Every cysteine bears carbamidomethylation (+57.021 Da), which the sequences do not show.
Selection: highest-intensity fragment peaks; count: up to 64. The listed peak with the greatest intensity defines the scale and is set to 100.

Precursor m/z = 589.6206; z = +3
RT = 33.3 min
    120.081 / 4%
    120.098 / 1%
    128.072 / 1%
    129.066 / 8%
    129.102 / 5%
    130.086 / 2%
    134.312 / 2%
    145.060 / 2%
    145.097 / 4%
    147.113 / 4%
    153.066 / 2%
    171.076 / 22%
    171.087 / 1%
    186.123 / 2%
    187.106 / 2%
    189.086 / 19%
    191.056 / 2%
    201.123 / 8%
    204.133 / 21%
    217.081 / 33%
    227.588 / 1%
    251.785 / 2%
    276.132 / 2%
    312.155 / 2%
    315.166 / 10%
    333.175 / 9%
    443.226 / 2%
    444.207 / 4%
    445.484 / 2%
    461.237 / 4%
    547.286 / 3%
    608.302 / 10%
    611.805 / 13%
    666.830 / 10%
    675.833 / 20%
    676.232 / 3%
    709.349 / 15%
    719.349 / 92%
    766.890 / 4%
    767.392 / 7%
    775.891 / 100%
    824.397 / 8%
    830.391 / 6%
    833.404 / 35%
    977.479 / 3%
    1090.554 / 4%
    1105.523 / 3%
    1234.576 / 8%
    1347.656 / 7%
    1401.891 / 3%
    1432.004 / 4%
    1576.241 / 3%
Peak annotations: 120.081 is imm(F), 129.102 is y1-H2O, 130.086 is y1-NH3, 147.113 is y1, 186.123 is y2-H2O, 187.106 is y2-NH3, 189.086 is a2, 201.123 is internal LS, 204.133 is y2, 217.081 is b2, 276.132 is internal FQ, 312.155 is b3-H2O, 315.166 is y3-H2O, 333.175 is y3, 443.226 is y4-H2O, 444.207 is y4-NH3, 461.237 is y4, 547.286 is y9++, 608.302 is y5, 611.805 is y10++, 666.830 is y11-H2O++, 675.833 is y11++, 709.349 is y6, 719.349 is y12++, 766.890 is y13-H2O++, 767.392 is y13-H2O++ isotope, 775.891 is y13++, 824.397 is y14-H2O++, 830.391 is b7, 833.404 is y14++
Peptide: TDLSQEREVTFQEGK (99%)
PTMs: none | Elemental formula: C74H119N21O29 | Mass error: -4.7 ppm | Explained intensity: 84% | Source protein: Ras-related protein Rab-17 (RAB17, Q9H0T7) | Location: 134-148 | Measured neutral mass: 1765.840 Da | Order taken from the database: E8-V9

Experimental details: Sample species: Homo sapiens. Digestion was done with trypsin. Fragmentation by HCD.